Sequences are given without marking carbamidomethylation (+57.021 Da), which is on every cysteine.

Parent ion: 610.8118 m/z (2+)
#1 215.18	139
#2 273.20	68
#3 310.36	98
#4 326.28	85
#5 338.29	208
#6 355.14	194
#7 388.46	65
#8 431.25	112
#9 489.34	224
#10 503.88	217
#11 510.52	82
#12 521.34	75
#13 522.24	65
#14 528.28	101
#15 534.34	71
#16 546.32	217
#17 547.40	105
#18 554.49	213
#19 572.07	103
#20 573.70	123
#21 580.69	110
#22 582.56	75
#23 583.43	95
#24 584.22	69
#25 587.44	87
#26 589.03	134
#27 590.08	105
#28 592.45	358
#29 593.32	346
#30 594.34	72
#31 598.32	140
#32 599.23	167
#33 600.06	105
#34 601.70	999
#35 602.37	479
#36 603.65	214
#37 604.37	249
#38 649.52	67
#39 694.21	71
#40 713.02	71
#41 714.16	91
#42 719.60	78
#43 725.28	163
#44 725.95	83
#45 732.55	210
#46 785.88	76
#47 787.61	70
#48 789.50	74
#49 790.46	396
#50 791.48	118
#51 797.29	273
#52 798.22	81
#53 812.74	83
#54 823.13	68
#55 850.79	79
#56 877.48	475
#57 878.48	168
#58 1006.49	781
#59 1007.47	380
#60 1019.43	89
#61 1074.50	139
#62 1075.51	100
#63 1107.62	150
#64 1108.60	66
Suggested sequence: ITESWDTLQK (99%)
Theoretical neutral mass: 1219.6085 Da; Error: +0.5 ppm; Intensity explained: 48%; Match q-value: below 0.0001; Order not fixed by the main ion series: L8-Q9
Assigned peaks:
#1 215.18	139 "b2"
#2 273.20	68 "?"
#3 310.36	98 "?"
#4 326.28	85 "b3-H2O"
#5 338.29	208 "?"
#6 355.14	194 "?"
#7 388.46	65 "y3"
#8 431.25	112 "b4"
#9 489.34	224 "y4"
#10 503.88	217 "y8(2+)"
#11 510.52	82 "?"
#12 521.34	75 "?"
#13 522.24	65 "?"
#14 528.28	101 "?"
#15 534.34	71 "?"
#16 546.32	217 "?"
#17 547.40	105 "?"
#18 554.49	213 "y9(2+)"
#19 572.07	103 "?"
#20 573.70	123 "?"
#21 580.69	110 "?"
#22 582.56	75 "?"
#23 583.43	95 "?"
#24 584.22	69 "?"
#25 587.44	87 "?"
#26 589.03	134 "?"
#27 590.08	105 "?"
#28 592.45	358 "?"
#29 593.32	346 "?"
#30 594.34	72 "?"
#31 598.32	140 "?"
#32 599.23	167 "b5-H2O"
#33 600.06	105 "?"
#34 601.70	999 "precursor-H2O(2+)"
#35 602.37	479 "?"
#36 603.65	214 "?"
#37 604.37	249 "y5"
#38 649.52	67 "?"
#39 694.21	71 "?"
#40 713.02	71 "?"
#41 714.16	91 "?"
#42 719.60	78 "?"
#43 725.28	163 "?"
#44 725.95	83 "?"
#45 732.55	210 "?"
#46 785.88	76 "?"
#47 787.61	70 "?"
#48 789.50	74 "?"
#49 790.46	396 "y6"
#50 791.48	118 "y6 M+1"
#51 797.29	273 "?"
#52 798.22	81 "?"
#53 812.74	83 "?"
#54 823.13	68 "?"
#55 850.79	79 "?"
#56 877.48	475 "y7"
#57 878.48	168 "y7 M+1"
#58 1006.49	781 "y8"
#59 1007.47	380 "y8 M+1"
#60 1019.43	89 "?"
#61 1074.50	139 "b9"
#62 1075.51	100 "b9 M+1"
#63 1107.62	150 "y9"
#64 1108.60	66 "y9 M+1"

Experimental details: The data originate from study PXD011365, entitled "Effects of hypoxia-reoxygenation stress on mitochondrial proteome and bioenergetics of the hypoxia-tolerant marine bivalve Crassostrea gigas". The sample originates from Magallana gigas. Sample details: material: gill mitochondria; extract: phosphoprotein-enriched mitochondrial proteins. Protease: trypsin. Expect fragment mass errors of up to 0.5 m/z.